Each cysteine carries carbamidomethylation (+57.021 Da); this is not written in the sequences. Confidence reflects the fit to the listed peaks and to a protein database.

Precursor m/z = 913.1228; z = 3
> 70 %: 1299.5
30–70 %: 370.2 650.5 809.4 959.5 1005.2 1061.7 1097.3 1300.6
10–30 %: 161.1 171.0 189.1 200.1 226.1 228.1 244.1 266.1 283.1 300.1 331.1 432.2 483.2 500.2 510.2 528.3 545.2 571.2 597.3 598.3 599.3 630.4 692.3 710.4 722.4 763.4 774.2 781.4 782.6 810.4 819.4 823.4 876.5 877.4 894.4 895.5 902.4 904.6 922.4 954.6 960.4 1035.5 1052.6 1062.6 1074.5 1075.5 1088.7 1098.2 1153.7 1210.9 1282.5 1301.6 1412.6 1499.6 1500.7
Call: TSENLALTGVDHSLPQDGSNAFISQK[Label:13C(6)15N(2)], 99%
Modified residues: a heavy SILAC label on K26 | Theoretical neutral mass: 2736.3446 Da | Mass error: +0.7 ppm | Intensity explained: 60% | Backbone bonds with an ion: 19 of 25 | Protein: Cyclin-T1 (CCNT1, O60563) | Protein positions: 351-376 | Neutral mass: 2736.347 Da | Order taken from the database: T1-S2, G9-V10, P15-Q16, S19-A21, Q25-K26
Ions assigned:
y(12)+: 1299.5
y(12)+ 13C: 1300.6
y(3)+: 370.2
y(21)++: 1097.3
y(19)++: 1005.2
y(20)++: 1061.7
y(9)+: 959.5
y(12)++: 650.5
y(4)+: 483.2
b(2)-H2O+: 171.0
b(4)+: 432.2
y(18)++: 954.6
y(10)+: 1074.5
b(6)-NH3+: 599.3
y(16)++: 876.5
b(5)+: 545.2
a(2)+: 161.1
y(20)-H2O++: 1052.6
y(23)++: 1210.9
y(9)+ 13C: 960.4
b(2)+: 189.1
y(5)+: 630.4
y(15)++: 819.4
b(16)-H2O++: 823.4
y(13)+: 1412.6
y(10)+ 13C: 1075.5
b(6)-H2O+: 598.3
y(2)+: 283.1
y(14)+ 13C: 1500.7
y(8)+: 902.4
y(22)++: 1153.7
y(14)+: 1499.6
y(2)-NH3+: 266.1

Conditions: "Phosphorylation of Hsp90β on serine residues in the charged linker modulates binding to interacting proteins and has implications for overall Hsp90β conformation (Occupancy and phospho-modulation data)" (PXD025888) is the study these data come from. Species: Homo sapiens. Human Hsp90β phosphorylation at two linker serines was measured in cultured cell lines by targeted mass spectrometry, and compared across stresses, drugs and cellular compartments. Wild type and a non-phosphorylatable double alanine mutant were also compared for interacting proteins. Analysis was carried out on Orbitrap Fusion. The fragment scans are low resolution (about ±0.5 m/z).